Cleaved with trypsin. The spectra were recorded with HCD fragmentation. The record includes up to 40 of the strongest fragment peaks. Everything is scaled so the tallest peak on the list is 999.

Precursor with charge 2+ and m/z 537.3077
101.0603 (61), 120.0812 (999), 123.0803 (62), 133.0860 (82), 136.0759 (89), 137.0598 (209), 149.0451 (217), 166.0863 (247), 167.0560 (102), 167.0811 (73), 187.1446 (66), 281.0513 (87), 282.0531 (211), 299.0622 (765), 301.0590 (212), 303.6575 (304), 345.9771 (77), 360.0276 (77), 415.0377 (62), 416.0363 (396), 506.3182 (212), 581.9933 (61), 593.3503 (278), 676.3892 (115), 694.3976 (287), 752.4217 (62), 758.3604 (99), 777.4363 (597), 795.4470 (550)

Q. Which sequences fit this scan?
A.
1. HVRLTSTLF (confidence 98%)

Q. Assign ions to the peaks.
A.
- 120.0812: immonium F
- 166.0863: y1
- 506.3182: b4
- 676.3892: b6-H2O
- 694.3976: b6
- 777.4363: b7-H2O
- 795.4470: b7

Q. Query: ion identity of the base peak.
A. The signal at m/z 120.0812 corresponds to immonium F, namely the immonium ion of phenylalanine.

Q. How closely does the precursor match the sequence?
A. Calc. m/z 537.3087, error -1.9 ppm.